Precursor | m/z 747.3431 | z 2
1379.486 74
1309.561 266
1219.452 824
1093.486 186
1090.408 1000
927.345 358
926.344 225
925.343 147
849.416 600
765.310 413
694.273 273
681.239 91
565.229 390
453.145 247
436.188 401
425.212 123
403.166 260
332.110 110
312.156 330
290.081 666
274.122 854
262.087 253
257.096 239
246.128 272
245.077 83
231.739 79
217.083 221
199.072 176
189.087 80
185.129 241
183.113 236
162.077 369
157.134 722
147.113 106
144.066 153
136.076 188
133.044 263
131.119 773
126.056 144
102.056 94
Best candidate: ALSEDEPC[Propionamide]SSSAVK 35%
Marked peaks: 147.113 y1 | 849.416 y8 | 425.212 y8^2 | 1093.486 y10 | 1309.561 y12 | 185.129 b2 | 157.134 a2 | 102.056 immonium E

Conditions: Material from Mus musculus was analysed. The protease used was trypsin. Instrument = Q Exactive HF. The software merged each recognised isotope cluster into one peak at charge 1.